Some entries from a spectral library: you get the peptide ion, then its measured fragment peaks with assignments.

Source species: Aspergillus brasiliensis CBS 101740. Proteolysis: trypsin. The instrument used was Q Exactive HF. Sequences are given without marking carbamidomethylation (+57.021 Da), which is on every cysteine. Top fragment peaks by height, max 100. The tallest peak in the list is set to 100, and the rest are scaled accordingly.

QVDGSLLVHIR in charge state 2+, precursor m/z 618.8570
86.097, Intensität 19.1 "imm(L/I)"
96.097, Intensität 5.6
101.071, Intensität 10.0 "a1"
110.071, Intensität 5.0 "imm(H)"
120.080, Intensität 11.9
129.066, Intensität 3.9
129.102, Intensität 10.1
136.076, Intensität 7.5
155.118, Intensität 10.7
175.119, Intensität 30.6 "y1"
175.545, Intensität 4.5
182.129, Intensität 42.2
183.113, Intensität 47.6
184.228, Intensität 4.3
200.139, Intensität 68.2 "a2"
210.124, Intensität 21.0 "b2-H2O"
211.107, Intensität 16.7 "b2-NH3"
228.133, Intensität 16.0 "b2"
258.144, Intensität 5.6 "internal GSL"
260.086, Intensität 6.1 "internal DGS"
283.170, Intensität 4.1
288.203, Intensität 9.0 "y2"
319.209, Intensität 4.3 "y5 2+"
325.149, Intensität 13.5 "b3-H2O"
326.135, Intensität 12.8 "b3-NH3"
350.217, Intensität 5.3 "internal LVH"
375.751, Intensität 7.1 "y6 2+"
383.155, Intensität 7.9 "b4-NH3"
408.235, Intensität 11.7 "y3-NH3"
419.267, Intensität 4.6 "y7 2+"
425.262, Intensität 52.1 "y3"
452.173, Intensität 28.4
470.184, Intensität 11.0 "b5-NH3"
507.301, Intensität 4.5 "y4-NH3"
524.331, Intensität 52.4 "y4"
564.269, Intensität 6.3
565.260, Intensität 15.8
583.272, Intensität 4.3 "b6-NH3"
600.844, Intensität 5.6
601.338, Intensität 8.7
609.852, Intensität 57.4 "p-H2O 2+"
637.413, Intensität 46.6 "y5"
750.498, Intensität 31.2 "y6"
837.527, Intensität 13.0 "y7"
894.550, Intensität 43.8 "y8"
924.158, Intensität 4.5
992.538, Intensität 5.5
1009.578, Intensität 100.0 "y9"
1108.646, Intensität 6.4 "y10"
Confidence in the match: firm, 99%